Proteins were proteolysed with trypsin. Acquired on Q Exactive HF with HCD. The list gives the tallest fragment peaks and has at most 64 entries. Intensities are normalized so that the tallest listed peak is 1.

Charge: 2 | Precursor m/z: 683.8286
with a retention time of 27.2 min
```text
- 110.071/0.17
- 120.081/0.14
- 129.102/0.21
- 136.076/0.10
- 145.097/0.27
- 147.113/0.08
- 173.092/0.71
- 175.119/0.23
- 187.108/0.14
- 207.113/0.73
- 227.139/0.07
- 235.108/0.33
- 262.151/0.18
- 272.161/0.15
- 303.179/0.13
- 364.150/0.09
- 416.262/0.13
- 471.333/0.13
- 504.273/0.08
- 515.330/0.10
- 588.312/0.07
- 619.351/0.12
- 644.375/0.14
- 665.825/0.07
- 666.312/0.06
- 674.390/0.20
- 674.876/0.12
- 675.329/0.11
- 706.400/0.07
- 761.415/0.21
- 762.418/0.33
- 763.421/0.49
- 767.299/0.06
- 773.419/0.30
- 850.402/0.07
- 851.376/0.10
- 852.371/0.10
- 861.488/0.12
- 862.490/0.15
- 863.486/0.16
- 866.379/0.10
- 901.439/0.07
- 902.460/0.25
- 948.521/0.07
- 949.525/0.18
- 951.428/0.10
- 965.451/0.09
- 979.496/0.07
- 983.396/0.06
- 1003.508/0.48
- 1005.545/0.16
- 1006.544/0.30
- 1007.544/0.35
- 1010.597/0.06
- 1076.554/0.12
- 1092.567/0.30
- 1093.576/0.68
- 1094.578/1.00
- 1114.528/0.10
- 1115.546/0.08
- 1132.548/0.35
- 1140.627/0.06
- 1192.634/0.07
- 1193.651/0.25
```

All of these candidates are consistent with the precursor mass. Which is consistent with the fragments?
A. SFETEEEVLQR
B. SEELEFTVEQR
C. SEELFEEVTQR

A, sequence SFETEEEVLQR.

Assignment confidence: 99%
Interpreted peaks:
imm. F 120.081
y1+ 175.119
a2+ 207.113
b2+ 235.108
y2+ 303.179
b3+ 364.150
y3+ 416.262
y4+ 515.330
y5+ 644.375
y6+ 773.419
y7+ 902.460
y8+ 1003.508
y9-H2O+ 1114.528
y9+ 1132.548